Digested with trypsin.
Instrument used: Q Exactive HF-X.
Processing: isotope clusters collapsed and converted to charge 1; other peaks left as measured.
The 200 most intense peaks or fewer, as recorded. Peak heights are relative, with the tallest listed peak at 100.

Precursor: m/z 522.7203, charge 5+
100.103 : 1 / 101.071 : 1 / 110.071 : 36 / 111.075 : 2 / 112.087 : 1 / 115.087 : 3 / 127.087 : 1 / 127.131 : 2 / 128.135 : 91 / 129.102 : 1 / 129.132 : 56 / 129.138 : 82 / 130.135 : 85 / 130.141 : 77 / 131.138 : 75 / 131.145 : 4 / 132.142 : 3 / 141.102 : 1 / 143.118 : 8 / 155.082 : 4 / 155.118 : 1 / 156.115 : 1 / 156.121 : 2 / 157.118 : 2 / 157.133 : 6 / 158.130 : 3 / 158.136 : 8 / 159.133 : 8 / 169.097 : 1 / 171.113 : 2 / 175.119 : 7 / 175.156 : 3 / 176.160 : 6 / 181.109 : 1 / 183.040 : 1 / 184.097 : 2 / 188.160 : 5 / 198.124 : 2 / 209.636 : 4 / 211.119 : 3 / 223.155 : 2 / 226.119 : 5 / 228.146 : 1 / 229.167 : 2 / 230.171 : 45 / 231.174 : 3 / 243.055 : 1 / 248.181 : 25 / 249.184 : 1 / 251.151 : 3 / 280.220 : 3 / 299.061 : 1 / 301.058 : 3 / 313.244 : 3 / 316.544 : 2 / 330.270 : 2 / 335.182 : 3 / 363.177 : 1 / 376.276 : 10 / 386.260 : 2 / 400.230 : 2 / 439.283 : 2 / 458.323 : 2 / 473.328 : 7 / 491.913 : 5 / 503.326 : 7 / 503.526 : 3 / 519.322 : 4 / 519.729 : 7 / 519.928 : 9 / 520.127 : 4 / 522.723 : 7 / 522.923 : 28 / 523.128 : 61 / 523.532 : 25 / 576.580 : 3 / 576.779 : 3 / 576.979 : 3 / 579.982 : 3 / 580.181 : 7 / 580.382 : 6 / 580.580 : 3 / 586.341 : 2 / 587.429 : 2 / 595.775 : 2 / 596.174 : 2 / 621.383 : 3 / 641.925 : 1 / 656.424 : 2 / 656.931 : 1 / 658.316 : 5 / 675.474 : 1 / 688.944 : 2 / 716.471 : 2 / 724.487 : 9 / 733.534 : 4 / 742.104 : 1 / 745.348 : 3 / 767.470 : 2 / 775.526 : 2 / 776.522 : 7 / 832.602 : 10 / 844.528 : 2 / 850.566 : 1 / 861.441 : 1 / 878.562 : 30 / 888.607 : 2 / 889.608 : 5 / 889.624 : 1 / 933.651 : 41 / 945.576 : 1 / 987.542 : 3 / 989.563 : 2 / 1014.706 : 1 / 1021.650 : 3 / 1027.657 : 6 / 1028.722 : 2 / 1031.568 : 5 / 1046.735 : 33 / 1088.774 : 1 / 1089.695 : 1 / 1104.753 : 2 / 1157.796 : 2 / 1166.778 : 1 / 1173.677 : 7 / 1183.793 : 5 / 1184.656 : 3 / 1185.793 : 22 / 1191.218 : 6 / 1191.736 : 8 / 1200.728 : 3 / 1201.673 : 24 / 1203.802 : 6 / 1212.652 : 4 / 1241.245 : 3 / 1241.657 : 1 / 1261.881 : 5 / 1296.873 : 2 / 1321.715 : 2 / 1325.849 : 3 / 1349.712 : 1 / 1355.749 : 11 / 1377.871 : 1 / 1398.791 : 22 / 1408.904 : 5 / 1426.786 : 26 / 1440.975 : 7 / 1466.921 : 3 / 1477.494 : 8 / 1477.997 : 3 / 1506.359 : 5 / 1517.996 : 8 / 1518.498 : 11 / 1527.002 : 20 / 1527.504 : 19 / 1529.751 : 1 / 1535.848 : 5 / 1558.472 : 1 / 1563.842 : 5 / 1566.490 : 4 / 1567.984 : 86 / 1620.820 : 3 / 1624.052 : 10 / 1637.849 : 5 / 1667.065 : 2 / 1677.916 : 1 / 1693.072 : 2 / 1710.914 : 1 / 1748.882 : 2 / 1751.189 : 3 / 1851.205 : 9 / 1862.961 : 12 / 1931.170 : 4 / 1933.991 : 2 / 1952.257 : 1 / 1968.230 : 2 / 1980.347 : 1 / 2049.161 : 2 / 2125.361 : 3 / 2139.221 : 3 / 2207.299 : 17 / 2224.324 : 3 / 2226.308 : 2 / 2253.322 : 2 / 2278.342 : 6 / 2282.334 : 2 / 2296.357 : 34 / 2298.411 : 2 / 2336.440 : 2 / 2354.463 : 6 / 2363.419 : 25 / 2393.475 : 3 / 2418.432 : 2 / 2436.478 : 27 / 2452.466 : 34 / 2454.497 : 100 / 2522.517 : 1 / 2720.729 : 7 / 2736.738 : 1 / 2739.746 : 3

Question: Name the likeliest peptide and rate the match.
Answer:
#1 AVSREDSVK(tmt)PGAHLTVK(tmt)K(tmt) | confident

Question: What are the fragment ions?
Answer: 110.071 immonium H | 111.075 immonium H isotope | 112.087 immonium R-NH3 | 127.131 reporter | 128.135 reporter | 129.132 reporter | 129.138 reporter | 130.135 reporter | 130.141 reporter | 131.138 reporter | 131.145 reporter | 132.142 reporter isotope | 143.118 a2 | 171.113 b2 | 226.119 int. PGA | 230.171 intact tag | 231.174 intact tag isotope | 363.177 int. PGAH | 376.276 y1 | 458.323 y4-H2O^2 | 522.723 precursor^5 | 656.424 y8^2 | 656.931 y8^2 isotope | 658.316 b6 | 733.534 y2 | 745.348 b7 | 832.602 y3 | 933.651 y4 | 1028.722 y5-H2O | 1046.735 y5 | 1173.677 a9 | 1183.793 y6 | 1184.656 b9-NH3 | 1201.673 b9 | 1355.749 b11 | 1398.791 a12 | 1408.904 y9 | 1426.786 b12 | 1535.848 a13 | 1563.842 b13 | 1952.257 y12

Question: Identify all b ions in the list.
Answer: b2, b6, b7, b9, b11, b12 and b13.

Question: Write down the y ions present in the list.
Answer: y1, y2, y3, y4, y5, y6, y8, y9 and y12.

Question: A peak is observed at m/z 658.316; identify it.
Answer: The ion b6 gives the peak at m/z 658.316; it corresponds to the first 6 residues (AVSRED), charge 1+.